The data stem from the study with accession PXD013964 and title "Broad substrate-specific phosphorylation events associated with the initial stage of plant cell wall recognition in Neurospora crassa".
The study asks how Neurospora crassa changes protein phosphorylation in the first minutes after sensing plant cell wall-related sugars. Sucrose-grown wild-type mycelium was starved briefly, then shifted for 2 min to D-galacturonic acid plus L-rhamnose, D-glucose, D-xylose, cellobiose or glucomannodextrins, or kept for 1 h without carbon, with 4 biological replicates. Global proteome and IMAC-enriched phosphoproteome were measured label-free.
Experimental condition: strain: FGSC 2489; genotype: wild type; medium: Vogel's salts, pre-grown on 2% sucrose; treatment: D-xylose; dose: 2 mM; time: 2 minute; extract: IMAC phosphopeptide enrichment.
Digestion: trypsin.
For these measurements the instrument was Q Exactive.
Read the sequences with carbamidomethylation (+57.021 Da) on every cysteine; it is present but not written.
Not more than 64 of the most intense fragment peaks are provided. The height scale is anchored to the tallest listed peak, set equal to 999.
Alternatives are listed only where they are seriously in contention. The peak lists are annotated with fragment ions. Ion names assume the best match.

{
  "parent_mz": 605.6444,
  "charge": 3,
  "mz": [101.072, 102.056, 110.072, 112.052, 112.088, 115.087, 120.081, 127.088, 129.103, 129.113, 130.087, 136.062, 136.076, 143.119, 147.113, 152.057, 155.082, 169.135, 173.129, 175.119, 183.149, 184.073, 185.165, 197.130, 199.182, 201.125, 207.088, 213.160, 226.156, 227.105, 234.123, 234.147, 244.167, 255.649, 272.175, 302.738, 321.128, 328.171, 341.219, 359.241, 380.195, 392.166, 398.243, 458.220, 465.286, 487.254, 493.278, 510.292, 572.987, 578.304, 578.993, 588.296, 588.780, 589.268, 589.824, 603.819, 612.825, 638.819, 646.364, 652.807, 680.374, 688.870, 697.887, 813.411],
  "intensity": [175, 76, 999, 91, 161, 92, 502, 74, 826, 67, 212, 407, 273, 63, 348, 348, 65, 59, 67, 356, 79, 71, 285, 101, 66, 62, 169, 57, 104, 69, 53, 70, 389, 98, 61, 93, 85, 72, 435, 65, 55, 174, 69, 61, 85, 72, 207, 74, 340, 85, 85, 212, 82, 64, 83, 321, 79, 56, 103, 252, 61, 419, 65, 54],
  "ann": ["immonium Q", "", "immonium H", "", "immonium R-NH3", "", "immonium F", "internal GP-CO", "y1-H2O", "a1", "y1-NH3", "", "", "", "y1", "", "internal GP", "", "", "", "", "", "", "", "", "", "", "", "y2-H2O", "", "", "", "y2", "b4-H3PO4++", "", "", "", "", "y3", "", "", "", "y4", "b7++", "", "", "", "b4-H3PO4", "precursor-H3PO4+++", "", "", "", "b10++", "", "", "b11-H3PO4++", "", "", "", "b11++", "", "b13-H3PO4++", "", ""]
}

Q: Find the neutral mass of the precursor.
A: Neutral mass: 1813.911 Da; formula: (m/z − 1.00728) × 3.

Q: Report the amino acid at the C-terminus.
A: Lysine, written K.

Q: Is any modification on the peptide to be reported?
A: Yes; phosphorylation on S4.

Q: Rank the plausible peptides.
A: RRQS[+79.9663]IHGGFGQLGPPK [99%]